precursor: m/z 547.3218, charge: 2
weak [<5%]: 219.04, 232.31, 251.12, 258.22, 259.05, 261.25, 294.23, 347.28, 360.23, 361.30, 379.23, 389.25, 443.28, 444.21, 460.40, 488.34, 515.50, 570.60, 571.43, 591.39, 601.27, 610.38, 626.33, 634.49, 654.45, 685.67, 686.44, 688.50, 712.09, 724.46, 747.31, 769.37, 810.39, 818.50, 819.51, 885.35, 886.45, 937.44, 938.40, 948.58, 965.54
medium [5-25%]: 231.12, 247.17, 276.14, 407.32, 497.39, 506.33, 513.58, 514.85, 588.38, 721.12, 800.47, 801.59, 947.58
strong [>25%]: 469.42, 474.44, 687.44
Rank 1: (+27.99)-KHLVQLAEK - 0.90
Modifications: formylation on the N-terminus; Molecular formula: C49H84N14O14; Monoisotopic mass: 1092.6291 Da; Precursor mass error: -0.1 ppm; Cleavages seen: 6 of 8; From protein: Putative aminopeptidase YhfE (yhfE, O07603); Location: 272-280; Measured neutral mass: 1092.629 Da; Residues the ladder does not order: H2-L3, Q5-L6
Interpreted peaks: 347.28 y3, 588.38 y5, 687.44 y6, 469.42 y8++, 407.32 b3, 506.33 b4, 818.50 b7, 947.58 b8, 474.44 b8++, 258.22 y2-H2O, 571.43 y5-NH3, 389.25 b3-H2O, 488.34 b4-H2O, 276.14 b2-H2O or y2, 800.47 y7 or b7-H2O, 688.50 y6 isotope, 948.58 b8 isotope

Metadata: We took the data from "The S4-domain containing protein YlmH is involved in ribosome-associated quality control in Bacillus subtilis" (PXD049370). The sample is from Bacillus subtilis subsp. subtilis str. 168. Recorded for this sample: strain: 168; material: cells; medium: LB; extract: anti-FLAG affinity pull-down, in-gel tryptic digest. For digestion, trypsin was used. The peptides were measured on Q Exactive Plus. MS2 resolution: low (0.5 m/z tolerance).